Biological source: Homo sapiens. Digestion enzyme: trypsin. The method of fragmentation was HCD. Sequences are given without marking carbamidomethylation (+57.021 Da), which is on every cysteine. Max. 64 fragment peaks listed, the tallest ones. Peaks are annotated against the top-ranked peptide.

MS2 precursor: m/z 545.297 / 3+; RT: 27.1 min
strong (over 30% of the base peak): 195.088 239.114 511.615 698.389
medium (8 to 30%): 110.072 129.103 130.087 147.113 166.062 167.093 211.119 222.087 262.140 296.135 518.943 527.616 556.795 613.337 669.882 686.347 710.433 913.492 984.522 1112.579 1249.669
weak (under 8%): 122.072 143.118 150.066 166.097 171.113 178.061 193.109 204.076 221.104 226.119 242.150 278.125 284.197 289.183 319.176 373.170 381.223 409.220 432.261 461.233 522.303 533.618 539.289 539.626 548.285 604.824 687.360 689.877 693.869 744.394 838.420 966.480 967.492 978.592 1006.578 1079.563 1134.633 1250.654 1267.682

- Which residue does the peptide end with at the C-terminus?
  Lysine, written K.

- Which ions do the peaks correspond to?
  y1 +K 147.11, y2 +D 262.14, y4 +AQ 461.23, y6 +PQ 686.35, y8 +AR 913.49, y9 +A 984.52, y10 +Q 1112.58, y10 2+ 556.80, y11 2+ +L 613.34, y12 2+ +L 669.88, y13 2+ +G 698.39, y14 3+ +H 511.62, b2 +TH 239.11, b3 +G 296.14, b4 +L 409.22, b5 +L 522.30, b14 2+ 744.39, y1-H2O 129.10, y1-NH3 130.09, y3-NH3 373.17, y9-NH3 967.49, y10-NH3 2+ 548.29, y11-NH3 2+ 604.82, y13-NH3 2+ 689.88, b2-H2O 221.10, b3-H2O 278.13, a2 211.12, a4 381.22, parent-H2O 3+ 539.29, parent-NH3 3+ 539.63, internal GL-CO 143.12, internal HG-CO 167.09, internal GL 171.11, internal HG 195.09, internal PQ 226.12, internal LQ 242.15, internal GLL 284.20, Imm-H 110.07

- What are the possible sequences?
  THGLLQAARPQAQDK
How sure: 99%